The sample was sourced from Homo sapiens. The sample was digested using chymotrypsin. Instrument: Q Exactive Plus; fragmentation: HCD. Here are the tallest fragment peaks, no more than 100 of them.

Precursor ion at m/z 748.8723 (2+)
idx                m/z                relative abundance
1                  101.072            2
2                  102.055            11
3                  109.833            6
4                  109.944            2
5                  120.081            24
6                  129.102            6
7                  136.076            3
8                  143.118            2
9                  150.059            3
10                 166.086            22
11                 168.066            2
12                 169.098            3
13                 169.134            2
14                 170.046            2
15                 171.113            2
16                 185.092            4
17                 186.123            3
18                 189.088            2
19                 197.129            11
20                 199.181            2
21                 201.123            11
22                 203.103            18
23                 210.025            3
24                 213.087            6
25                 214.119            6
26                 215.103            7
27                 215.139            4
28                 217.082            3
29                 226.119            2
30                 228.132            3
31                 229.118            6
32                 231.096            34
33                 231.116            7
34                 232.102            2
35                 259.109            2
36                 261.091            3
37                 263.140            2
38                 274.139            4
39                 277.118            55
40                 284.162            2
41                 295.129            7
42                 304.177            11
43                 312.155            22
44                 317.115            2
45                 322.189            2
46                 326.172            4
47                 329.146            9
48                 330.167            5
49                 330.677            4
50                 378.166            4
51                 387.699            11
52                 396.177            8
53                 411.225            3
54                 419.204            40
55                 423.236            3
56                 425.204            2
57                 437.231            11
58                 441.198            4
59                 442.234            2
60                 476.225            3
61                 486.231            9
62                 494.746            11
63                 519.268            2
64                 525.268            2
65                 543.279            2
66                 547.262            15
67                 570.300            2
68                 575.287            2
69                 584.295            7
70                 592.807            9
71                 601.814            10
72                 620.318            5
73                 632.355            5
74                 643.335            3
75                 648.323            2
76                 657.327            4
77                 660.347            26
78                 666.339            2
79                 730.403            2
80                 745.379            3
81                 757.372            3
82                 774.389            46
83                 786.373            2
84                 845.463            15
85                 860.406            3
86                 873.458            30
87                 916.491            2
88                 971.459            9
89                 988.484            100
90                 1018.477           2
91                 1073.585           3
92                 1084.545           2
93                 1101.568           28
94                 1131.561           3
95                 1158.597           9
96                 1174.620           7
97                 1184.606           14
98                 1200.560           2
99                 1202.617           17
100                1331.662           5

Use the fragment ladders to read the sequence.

The precursor ion at m/z 748.8723 carries charge 2+, so its neutral mass is 1495.730 Da.

The y-ion series, read from the C-terminus, with a start of 19.018 (water plus a proton):
y1 166.086: +147.068 = F
y2 295.129: +129.043 = E
y3 396.177: +101.048 = T
Last y -> MH+ (whole peptide): 1100.56 = unidentified residues

Here is the b series, read from the N-terminus and starting from a proton (1.007):
b2 304.177: +303.170 = perhaps F + R (order unknown)
b3 419.204: +115.027 = D
b4 476.225: +57.021 = G
b5 547.262: +71.037 = A
b6 660.347: +113.085 = L/I
b7 774.389: +114.042 = N
b8 873.458: +99.069 = V
b9 988.484: +115.026 = D
b10 1101.568: +113.084 = L/I
b11 1202.617: +101.049 = T
b12 1331.662: +129.045 = E
Going from the last b ion to the whole peptide (MH+ minus water): 147.06 = F

Reading, N- to C-terminus: {303.170}DGALNVDLTEF (unresolved stretches are given as masses). Mass does not tell L from I, so L stands for either.

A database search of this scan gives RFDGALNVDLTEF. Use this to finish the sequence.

The gap of 303.170 is RF, calculated 303.170.
Its calculated mass is 1495.731 Da, and the precursor gives 1495.730.

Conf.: 0.99
What each peak is: 102.055 (E immonium); 120.081 (F immonium); 166.086 (y1); 186.123 (internal NV-28); 197.129 (internal LT-18); 201.123 (internal DL-28); 203.103 (internal TE-28); 213.087 (internal TE-18); 214.119 (internal NV); 215.103 (internal VD); 215.139 (internal LT); 228.132 (internal LN); 229.118 (internal DL); 231.096 (internal TE); 232.102 (internal TE+i); 277.118 (y2-18); 295.129 (y2); 304.177 (b2); 312.155 (internal DLT-18); 329.146 (internal NVD); 330.167 (internal DLT); 330.677 (b6^2); 378.166 (y3-18); 387.699 (b7^2); 396.177 (y3); 419.204 (b3); 437.231 (b8^2); 476.225 (b4); 486.231 (b9-17^2); 494.746 (b9^2); 519.268 (a5); 547.262 (b5); 592.807 (b11-18^2); 601.814 (b11^2); 632.355 (a6); 657.327 (b12-18^2); 660.347 (b6); 666.339 (b12^2); 774.389 (b7); 845.463 (a8); 873.458 (b8); 971.459 (b9-17); 988.484 (b9); 1084.545 (b10-17); 1101.568 (b10); 1174.620 (a11); 1184.606 (b11-18); 1202.617 (b11); 1331.662 (b12)